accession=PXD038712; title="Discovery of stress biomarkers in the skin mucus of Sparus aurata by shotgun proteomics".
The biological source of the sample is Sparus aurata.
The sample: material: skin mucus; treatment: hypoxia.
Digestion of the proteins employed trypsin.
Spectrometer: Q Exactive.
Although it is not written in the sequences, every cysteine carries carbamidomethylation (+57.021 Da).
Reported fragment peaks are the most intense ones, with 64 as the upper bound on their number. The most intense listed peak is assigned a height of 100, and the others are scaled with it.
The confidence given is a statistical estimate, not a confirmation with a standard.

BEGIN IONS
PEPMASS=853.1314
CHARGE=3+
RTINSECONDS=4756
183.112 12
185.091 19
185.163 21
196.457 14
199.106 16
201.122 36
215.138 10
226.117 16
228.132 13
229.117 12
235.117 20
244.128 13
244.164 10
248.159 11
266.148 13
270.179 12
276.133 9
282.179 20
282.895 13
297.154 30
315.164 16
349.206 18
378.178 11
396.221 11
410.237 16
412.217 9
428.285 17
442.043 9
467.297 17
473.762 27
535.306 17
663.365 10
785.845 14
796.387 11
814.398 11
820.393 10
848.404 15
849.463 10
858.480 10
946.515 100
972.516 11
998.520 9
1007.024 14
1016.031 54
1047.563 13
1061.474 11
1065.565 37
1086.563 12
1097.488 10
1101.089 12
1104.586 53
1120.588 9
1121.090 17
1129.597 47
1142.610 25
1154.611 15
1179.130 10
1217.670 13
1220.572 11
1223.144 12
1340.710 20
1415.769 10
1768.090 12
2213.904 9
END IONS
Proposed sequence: LSVGAVSSRPSTPTIGTPSVQSVTTK, probability 99%
Formula: C109H189N31O39 | Mass error: -1.4 ppm | Intensity explained: 69% | Bonds covered: 16 of 25 | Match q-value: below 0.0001 | From protein: TAF9 RNA polymerase II, TATA box binding protein (TBP)-associated factor (TAF9, A0A671VBX0) | Position in protein: 143-168 | Stretches of unproven order: L1-S2, S8-T12, P13-T14, S19-V20, S22-V23, T25-K26
Fragment assignments:
248.16 → y2
349.21 → y3
535.31 → y5
663.37 → y6
849.46 → y8
946.52 → y9
473.76 → y9(2+)
1047.56 → y10
1104.59 → y11
1217.67 → y12
1415.77 → y14
972.52 → y19(2+)
1016.03 → y20(2+)
1065.57 → y21(2+)
1101.09 → y22(2+)
1129.60 → y23(2+)
1179.13 → y24(2+)
201.12 → b2
1142.61 → b12
1340.71 → b14
1086.56 → y11-H2O
1007.02 → y20-H2O(2+)
1120.59 → y23-H2O(2+)
1121.09 → y23-NH3(2+)
183.11 → b2-H2O
282.18 → b3-H2O
410.24 → b5-H2O
185.09 → int PS
199.11 → int TP
215.14 → int TI
226.12 → int SVG-H2O
228.13 → int VQ
244.13 → int SVG
297.15 → int SVQ-H2O
315.16 → int SVQ
412.22 → int PSVQ